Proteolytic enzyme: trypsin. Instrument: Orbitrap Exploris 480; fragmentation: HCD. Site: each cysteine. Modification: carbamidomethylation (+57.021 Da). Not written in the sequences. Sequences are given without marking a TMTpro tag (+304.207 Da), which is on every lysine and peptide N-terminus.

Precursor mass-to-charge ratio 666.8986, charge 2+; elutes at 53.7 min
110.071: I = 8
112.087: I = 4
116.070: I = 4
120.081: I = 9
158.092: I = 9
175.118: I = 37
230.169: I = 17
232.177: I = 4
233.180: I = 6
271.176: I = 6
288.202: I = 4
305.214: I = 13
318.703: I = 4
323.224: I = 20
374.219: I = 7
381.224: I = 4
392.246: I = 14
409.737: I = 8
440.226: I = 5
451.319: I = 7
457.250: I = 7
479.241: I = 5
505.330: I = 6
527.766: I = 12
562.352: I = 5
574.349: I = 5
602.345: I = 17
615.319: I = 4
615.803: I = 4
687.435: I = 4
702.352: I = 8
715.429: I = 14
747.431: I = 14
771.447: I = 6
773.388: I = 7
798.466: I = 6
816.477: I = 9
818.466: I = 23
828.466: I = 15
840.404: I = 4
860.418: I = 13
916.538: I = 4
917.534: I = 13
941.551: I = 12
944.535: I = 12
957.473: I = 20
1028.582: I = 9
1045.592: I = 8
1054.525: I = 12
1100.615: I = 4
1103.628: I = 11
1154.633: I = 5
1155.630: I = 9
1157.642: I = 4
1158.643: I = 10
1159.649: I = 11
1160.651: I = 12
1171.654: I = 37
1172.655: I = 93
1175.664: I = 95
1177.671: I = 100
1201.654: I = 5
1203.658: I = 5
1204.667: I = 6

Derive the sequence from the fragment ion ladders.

The neutral mass is 1331.783 Da for the 2+ precursor at m/z 666.8986.

y series, C-terminal end first, starting from the mass of water plus a proton (19.018):
y1 175.118: +156.100 = R
y2 288.202: +113.084 = L/I
y(n) 771.447: +483.245 = residues left unassigned
y(n) 828.466: +57.019 = G
y(n) 941.551: +113.085 = L/I
Beyond the last y ion, up to the whole peptide (MH+): 391.24 = S with the terminal +304.21

Beginning at a proton (1.007), read the b ions from the N-terminus:
b1 392.246: +391.239 = S with the terminal +304.21
b2 505.330: +113.084 = L/I
b3 562.352: +57.022 = G
b5 747.431: +185.079 = maybe A + N, or G + Q; order not shown
b6 818.466: +71.035 = A
b7 917.534: +99.068 = V
b8 1045.592: +128.058 = Q
Mass difference, last b ion to MH+ minus H2O: 269.19 = maybe L/I + R; order not shown

The steps fix SLG<185.079>AVQLR, where a mass stands for residues that they leave open. Each L may be isoleucine.

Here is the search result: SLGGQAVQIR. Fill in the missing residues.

GQ weighs 185.080, for the gap of 185.079.
Its calculated mass is 1331.785 Da, and the precursor gives 1331.783.

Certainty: 0.99
Peaks accounted for: 112.09 immonium R-NH3, 158.09 y1-NH3, 175.12 y1, 271.18 y2-NH3, 288.20 y2, 305.21 whole tag, 392.25 b1, 505.33 b2, 562.35 b3, 747.43 b5, 771.45 y7, 818.47 b6, 828.47 y8, 917.53 b7, 941.55 y9, 1045.59 b8